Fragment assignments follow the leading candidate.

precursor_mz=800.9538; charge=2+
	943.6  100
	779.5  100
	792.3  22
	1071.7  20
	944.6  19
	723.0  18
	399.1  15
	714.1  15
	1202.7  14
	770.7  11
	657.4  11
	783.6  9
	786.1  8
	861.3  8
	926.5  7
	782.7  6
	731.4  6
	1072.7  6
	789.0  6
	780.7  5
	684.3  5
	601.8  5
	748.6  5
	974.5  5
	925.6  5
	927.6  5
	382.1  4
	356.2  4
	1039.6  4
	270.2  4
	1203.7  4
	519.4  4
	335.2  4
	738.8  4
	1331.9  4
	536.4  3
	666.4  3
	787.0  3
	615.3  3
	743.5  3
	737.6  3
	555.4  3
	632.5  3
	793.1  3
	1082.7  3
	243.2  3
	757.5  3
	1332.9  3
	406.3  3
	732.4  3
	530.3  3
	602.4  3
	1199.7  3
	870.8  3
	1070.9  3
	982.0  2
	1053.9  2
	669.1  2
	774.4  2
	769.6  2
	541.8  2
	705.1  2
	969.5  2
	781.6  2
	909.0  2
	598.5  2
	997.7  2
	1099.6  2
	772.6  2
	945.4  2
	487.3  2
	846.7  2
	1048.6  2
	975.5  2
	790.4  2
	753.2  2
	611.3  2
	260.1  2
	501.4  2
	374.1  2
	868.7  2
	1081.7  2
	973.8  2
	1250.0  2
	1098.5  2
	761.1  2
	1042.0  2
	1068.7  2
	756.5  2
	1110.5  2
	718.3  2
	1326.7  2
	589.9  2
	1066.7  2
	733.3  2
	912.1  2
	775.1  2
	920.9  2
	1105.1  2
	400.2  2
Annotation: b2 270.2 | y3 335.2 | b3 399.1 | b3 isotope 400.2 | y4 406.3 | y5 519.4 | b4 530.3 | y10^2 536.4 | y11^2 601.8 | y6 632.5 | y12-18^2 657.4 | y12^2 666.4 | y13-18^2 714.1 | y13^2 723.0 | precursor-18^2 792.3 | y9-18 925.6 | y9-17 926.5 | y9-17 isotope 927.6 | y9 943.6 | y9 isotope 944.6 | b8 969.5 | y10 1071.7 | y10 isotope 1072.7 | b9 1082.7 | y11 1202.7 | y11 isotope 1203.7
Shortlist:
* [+43.0058]-ILEMKPDVILASTK | 90%
Modified residues: carbamylation on the N-terminus | Intensity explained: 48% | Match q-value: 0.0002 | From protein: Iron-uptake system-binding protein (feuA, P40409) | Location: 111-124 | Organism: Bacillus subtilis | Order taken from the database: P6-V8, S12-K14

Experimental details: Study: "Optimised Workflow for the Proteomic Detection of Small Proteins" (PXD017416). The biological material was derived from Bacillus subtilis subsp. subtilis str. 168. Experimental condition: strain: 168 trp+; material: cells; extract: Lys-C digest; method: LTQ Orbitrap Elite, CID. The fragments were produced by CID. MS2 resolution: low (0.5 m/z tolerance).